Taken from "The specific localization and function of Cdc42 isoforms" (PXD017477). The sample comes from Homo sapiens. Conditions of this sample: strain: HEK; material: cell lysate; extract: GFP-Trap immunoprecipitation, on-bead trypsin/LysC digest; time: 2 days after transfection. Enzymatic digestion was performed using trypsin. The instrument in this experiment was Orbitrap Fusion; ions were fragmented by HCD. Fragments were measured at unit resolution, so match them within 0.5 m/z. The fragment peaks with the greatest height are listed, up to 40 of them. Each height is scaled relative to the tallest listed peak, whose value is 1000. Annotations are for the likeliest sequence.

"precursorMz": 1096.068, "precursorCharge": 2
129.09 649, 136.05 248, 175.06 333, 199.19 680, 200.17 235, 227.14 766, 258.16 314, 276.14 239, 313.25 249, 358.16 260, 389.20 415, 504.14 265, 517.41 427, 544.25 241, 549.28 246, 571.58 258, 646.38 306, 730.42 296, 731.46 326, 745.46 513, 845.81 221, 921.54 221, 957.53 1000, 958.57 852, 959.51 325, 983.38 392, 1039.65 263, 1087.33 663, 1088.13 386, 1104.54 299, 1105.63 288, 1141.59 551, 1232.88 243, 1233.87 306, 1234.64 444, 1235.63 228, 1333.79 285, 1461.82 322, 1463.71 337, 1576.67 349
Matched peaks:
276.14	y2 +EK
389.20	y3 +L
517.41	y4 +K
646.38	y5 +E
745.46	y6 +V
957.53	y8 +PD
1104.54	y9 +F
1232.88	y10 +K
1333.79	y11 +T
1461.82	y13 +GA
731.46	y13++
1576.67	y14 +D
983.38	y18++
1039.65	y19++ +L
227.14	b2 +IL
358.16	b3 +M
544.25	b5 +AD
730.42	b7 +AD
1234.64	b12
129.09	y1-H2O
258.16	y2-H2O
199.19	a2
1087.33	prec-H2O++
1235.63	b12 M+1
Match: ILMADADGATKFPDVEKLEK (99%)
Calculated monoisotopic mass: 2190.1242 Da
Intensity explained: 65%
Source protein: Dolichyl-phosphate beta-glucosyltransferase (ALG5, Q9Y673)
Location: 159-178
Protein's organism: Homo sapiens
Precursor neutral mass: 2190.121 Da
Residues whose order the peaks leave open: A4-D5, G8-A9, P13-D14, E19-K20